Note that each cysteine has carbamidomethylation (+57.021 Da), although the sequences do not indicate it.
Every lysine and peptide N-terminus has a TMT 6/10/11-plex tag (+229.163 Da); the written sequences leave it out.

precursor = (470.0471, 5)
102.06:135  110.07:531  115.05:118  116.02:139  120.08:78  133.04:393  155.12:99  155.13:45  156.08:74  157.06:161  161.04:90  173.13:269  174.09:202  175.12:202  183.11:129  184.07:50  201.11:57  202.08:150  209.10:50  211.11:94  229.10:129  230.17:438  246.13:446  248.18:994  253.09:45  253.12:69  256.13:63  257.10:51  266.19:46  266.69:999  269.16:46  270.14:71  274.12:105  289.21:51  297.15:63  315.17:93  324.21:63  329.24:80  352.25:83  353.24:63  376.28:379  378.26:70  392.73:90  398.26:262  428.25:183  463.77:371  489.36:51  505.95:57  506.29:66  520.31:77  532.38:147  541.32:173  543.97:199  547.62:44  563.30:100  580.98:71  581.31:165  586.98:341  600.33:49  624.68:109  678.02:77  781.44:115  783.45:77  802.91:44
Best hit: NSLCIENSCIAAHDKR, confident, 99%
PTMs: only the fixed ones
Formula: C91[13C]8H166N28[15N]2O31S2
Share of listed intensity explained: 35%
Bond coverage: 8 of 15
Protein: Transforming growth factor-beta-induced protein ig-h3 (TGFBI, Q15582)
Location: 470-485
Stretches of unproven order: N1-S8
Peak labels: imm. E at 102.06; imm. H at 110.07; imm. C(cam) at 133.04; y1 at 175.12; cleaved tag at 230.17; y2²⁺ at 266.69; y3²⁺ at 324.21; y4²⁺ at 392.73; y5²⁺ at 428.25; y6²⁺ at 463.77; y7²⁺ at 520.31; y2 at 532.38; y8²⁺ at 600.33

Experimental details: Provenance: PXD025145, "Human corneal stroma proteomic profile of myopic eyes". The sample was prepared from Homo sapiens. Experimental condition: run type: fraction series; material: corneal stroma tissue (surgical lenticule); clinical group: myopia; tmt channels: low myopia (3 pools) and high myopia (3 pools); fraction: fraction 8. Proteins were digested with trypsin. Setup: Q Exactive, HCD.